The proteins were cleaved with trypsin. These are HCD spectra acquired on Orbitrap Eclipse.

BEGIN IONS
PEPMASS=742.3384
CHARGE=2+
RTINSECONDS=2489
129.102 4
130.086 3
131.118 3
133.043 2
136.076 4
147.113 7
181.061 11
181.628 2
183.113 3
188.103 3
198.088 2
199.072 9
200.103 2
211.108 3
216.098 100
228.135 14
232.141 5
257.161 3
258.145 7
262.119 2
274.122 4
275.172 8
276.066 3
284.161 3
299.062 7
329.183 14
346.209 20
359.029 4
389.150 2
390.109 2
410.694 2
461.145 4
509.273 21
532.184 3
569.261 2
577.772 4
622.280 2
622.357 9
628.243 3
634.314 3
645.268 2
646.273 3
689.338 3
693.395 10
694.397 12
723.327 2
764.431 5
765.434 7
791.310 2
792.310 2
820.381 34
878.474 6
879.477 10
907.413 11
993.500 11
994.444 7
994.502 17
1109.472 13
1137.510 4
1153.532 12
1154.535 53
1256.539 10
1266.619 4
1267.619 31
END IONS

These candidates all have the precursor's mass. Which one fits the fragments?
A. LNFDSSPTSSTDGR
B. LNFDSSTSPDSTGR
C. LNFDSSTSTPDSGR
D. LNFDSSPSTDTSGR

A fits best. Matched b and y fragment ions: 11 for A, 8 for B, 8 for C and 9 for D.

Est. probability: 0.99
Explained peaks:
b2-NH3: 211.108
b2: 228.135
y2: 232.141
y8 2+: 410.694
y6: 622.280
y7: 723.327
y8: 820.381
y9: 907.413
y10: 994.444
y11: 1109.472
b11: 1137.510
y12: 1256.539
Another precursor seems to contribute: SQIC(cam)DNAALYAQK/2 at m/z 741.36, with y1 147.113, b2 216.098, y2 275.172, b3 329.183, y3 346.209, y4 509.273, y5 622.357, y6 693.395, y7 764.431, y8 878.474, y9 993.500, y10 1153.532, y11 1266.619